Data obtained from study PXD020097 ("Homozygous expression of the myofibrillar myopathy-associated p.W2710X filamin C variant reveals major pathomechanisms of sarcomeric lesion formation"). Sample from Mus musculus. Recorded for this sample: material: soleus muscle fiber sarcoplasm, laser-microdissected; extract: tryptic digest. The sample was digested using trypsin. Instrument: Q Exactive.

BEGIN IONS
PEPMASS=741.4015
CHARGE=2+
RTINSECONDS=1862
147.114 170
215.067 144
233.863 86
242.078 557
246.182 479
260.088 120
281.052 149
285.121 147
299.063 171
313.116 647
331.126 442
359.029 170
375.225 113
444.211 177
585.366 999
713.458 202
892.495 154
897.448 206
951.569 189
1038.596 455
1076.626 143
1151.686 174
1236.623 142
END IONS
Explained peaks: 147.11 -> y1, 242.08 -> b2-H2O, 246.18 -> y2, 260.09 -> b2, 313.12 -> b3-H2O, 331.13 -> b3, 375.23 -> y3, 444.21 -> b4, 585.37 -> y5, 713.46 -> y6, 897.45 -> b8, 951.57 -> y8, 1038.60 -> y9, 1151.69 -> y10, 1236.62 -> b11
Candidate: [Carbamidomethyl]-DSALSTHKPIEVK
How sure: 75%
Competing matches: anything else, probability 25%
Neutral mass: 1480.788 Da